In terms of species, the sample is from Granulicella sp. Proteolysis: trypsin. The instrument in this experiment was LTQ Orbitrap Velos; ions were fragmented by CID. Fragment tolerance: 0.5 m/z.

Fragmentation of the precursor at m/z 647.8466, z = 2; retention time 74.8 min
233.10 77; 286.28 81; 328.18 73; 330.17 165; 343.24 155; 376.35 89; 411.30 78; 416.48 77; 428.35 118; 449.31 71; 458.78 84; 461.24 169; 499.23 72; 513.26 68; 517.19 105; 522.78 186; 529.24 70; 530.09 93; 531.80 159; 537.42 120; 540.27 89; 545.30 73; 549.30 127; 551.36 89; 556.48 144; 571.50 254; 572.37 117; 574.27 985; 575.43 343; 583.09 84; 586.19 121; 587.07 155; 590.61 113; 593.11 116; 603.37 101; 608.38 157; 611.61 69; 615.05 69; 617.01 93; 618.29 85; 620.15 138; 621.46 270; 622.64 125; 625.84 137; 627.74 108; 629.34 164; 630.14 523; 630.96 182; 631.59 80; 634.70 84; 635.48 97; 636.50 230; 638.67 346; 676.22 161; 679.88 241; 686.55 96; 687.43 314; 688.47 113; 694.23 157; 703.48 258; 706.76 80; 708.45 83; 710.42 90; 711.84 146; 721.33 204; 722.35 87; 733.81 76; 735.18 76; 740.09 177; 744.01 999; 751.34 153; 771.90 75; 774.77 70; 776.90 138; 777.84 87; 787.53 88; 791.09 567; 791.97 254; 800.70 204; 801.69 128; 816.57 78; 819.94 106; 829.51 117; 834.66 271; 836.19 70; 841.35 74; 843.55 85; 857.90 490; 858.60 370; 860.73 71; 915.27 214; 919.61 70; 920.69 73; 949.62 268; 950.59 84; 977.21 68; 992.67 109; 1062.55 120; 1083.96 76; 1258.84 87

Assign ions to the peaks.
y3 416.48
y4 517.19
y5 574.27
y6 687.43
y7 834.66
y8 949.62
y9 1062.55
y9^2 531.80
b2 233.10
b4 461.24
b5 608.38
b6 721.33
b9 992.67
y4-H2O 499.23
y7-H2O 816.57
b3-H2O 328.18
p-H2O^2 638.67
y5 iso1 575.43
y6 iso1 688.47
b6 iso1 722.35
y8 iso1 950.59

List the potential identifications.
MTLDFLGTLQR - high, 99%

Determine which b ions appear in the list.
b2, b4, b5, b6 and b9.

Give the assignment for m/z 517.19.
m/z 517.19 = y4; the last 4 residues (TLQR), charge 1+.

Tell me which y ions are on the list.
y3, y4, y5, y6, y7, y8 and y9.